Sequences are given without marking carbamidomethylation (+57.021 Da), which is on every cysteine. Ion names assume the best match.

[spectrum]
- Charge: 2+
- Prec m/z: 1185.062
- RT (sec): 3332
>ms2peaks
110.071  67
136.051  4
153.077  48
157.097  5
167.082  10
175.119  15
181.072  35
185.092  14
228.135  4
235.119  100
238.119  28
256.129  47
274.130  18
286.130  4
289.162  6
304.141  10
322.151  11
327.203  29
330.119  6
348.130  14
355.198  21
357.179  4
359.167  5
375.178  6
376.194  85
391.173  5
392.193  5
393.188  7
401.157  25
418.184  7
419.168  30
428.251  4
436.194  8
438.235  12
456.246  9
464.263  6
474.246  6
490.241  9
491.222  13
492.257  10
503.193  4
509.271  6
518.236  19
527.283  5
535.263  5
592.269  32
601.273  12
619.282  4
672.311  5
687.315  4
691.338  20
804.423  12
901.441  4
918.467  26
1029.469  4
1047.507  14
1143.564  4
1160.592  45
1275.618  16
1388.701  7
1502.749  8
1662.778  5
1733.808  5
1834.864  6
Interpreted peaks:
175.12: y1 +R
289.16: y2 +N
376.19: y3 +S
491.22: y4 +D
592.27: y5 +T
691.34: y6 +V
804.42: y7 +L
918.47: y8 +N
1047.51: y9 +E
1160.59: y10 +L
1275.62: y11 +D
1388.70: y12 +L
1502.75: y13 +N
1662.78: y14 +C
1733.81: y15 +A
1834.86: y16 +T
181.07: b1 +[Carbamyl]-H
436.19: b4 +PSA
535.26: b5 +V
359.17: y3-NH3
901.44: y8-NH3
1143.56: y10-NH3
418.18: b4-H2O
153.08: a1
157.10: int. PS-CO
167.08: int. PS-H2O
185.09: int. PS
228.14: int. NL
238.12: int. PSA-H2O
256.13: int. PSA
327.20: int. NLV
355.20: int. PSAV
357.18: int. LEN
428.25: int. NLVT
456.25: int. NLDL
503.19: int. CNLD
527.28: int. PSAVTA
110.07: H immonium
Top hit: [Carbamyl]-HPSAVTACNLDLENLVTDSNR
Certainty: 0.99
PTMs: carbamylation on the N-terminus
Molecular formula: C96H157N31O37S
Monoisotopic mass: 2368.1077 Da
From protein: Coatomer subunit gamma-1 (COPG1, Q9Y678)
Location: 318-338
Residues whose order the peaks leave open: P2-A4

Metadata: Material from Homo sapiens was analysed. Recorded for this sample: clinical group: histologically normal; time: adult; material: CD4+ T cells; extract: basic reversed-phase peptide fractionation; method: basic reversed-phase fractionation, LTQ Orbitrap Velos; fraction: 08. The peptides come from proteins digested with trypsin. The experiment used HCD for fragmentation.